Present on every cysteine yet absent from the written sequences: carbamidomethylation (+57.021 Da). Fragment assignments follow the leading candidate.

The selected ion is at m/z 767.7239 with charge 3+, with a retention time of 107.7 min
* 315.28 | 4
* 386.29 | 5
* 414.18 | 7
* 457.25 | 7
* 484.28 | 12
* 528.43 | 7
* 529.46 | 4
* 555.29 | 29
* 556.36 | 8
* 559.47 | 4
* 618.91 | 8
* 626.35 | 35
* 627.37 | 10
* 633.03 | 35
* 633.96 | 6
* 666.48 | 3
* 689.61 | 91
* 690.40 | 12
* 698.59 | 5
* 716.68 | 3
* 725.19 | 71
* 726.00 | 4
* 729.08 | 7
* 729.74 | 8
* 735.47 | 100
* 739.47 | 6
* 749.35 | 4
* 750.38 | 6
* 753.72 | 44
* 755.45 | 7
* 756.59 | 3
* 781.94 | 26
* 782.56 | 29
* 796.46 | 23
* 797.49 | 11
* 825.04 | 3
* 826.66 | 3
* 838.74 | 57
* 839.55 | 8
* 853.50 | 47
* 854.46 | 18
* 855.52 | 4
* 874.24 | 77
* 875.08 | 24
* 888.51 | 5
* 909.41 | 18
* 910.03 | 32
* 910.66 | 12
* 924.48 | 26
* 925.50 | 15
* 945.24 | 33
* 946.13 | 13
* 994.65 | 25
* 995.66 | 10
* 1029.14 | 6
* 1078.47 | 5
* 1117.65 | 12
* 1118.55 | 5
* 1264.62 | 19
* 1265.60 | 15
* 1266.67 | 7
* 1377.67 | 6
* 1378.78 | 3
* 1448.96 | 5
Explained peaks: y4-H3PO4 386.29, b4 414.18, y5-H3PO4 457.25, y4 484.28, y6-H3PO4 528.43, y5 555.29, y5 iso1 556.36, b10 2+ 559.47, y6 626.35, y6 iso1 627.37, b11 2+ 633.03, b12 2+ 689.61, y8-H3PO4 698.59, b13 2+ 725.19, prec-H3PO4 3+ 735.47, y7 739.47, b14 2+ 753.72, y9-H3PO4 755.45, y9-H3PO4 iso1 756.59, b15 2+ 781.94, y8 796.46, y8 iso1 797.49, b16 2+ 838.74, y9 853.50, y9 iso1 854.46, b17 2+ 874.24, b18 2+ 909.41, y10 924.48, y10 iso1 925.50, b19 2+ 945.24, b20 2+ 994.65, b21-H3PO4 2+ 1029.14, b10 1117.65, b10 iso1 1118.55, b11 1264.62, b11 iso1 1265.60, b12 1377.67, b12 iso1 1378.78
Leading candidate: (ac)-GDQALSFLKDFLAGGIAAAVS(ph)K
How sure: 99%
Formula: C101H162N25O34P
Monoisotopic mass: 2300.1454 Da
Mass error: +2.0 ppm
Matched intensity: 80%
Source protein: ADP/ATP translocase 1 (Slc25a4, P48962)
Organism: Mus musculus
Precursor neutral mass: 2300.150 Da

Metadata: The sample originates from Mus musculus. Conditions of this sample: material: heart; extract: phosphopeptide enrichment (Fe-IMAC); method: LTQ Orbitrap Velos, CID ion trap MS/MS. The digestion used trypsin. The data were collected using CID fragmentation. Low-resolution MS/MS; allow 0.5 m/z on fragment masses.